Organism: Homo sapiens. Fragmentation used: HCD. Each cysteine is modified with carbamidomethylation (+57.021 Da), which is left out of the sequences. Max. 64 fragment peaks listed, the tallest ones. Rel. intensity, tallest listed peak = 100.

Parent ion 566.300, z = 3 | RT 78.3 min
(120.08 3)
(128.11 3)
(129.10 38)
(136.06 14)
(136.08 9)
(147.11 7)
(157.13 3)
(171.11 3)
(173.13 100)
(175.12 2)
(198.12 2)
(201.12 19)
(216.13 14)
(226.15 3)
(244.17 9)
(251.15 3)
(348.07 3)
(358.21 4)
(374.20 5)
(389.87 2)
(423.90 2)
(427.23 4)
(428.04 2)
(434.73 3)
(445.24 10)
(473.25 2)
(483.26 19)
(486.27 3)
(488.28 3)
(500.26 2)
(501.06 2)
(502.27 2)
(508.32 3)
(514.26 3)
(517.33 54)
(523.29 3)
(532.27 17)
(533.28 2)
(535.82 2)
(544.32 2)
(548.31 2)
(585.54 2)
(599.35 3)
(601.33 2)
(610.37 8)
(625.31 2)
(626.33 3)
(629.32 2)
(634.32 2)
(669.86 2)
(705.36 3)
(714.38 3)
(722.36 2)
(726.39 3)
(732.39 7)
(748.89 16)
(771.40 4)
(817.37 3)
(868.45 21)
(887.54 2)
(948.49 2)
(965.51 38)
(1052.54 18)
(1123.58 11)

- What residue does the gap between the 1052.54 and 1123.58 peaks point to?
  The difference is 71.04, which corresponds to alanine (A), residue mass 71.04.

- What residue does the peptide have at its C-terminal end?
  K (lysine).

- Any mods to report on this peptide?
  Negative.

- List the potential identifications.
  SISASKASPPGDLQNPK (high)

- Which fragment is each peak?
  129.10: y1-H2O | 147.11: y1 | 173.13: a2 | 198.12: int(SK-H2O) | 201.12: b2 | 216.13: int(SK) | 226.15: y2-H2O | 244.17: y2 | 358.21: y3 | 434.73: y8^2 | 483.26: y9^2 | 486.27: y4 | 599.35: y5 | 626.33: y12^2 | 669.86: y13^2 | 714.38: y6 | 732.39: b8 | 748.89: y15^2 | 771.40: y7 | 868.45: y8 | 948.49: y9-NH3 | 965.51: y9 | 1052.54: y10 | 1123.58: y11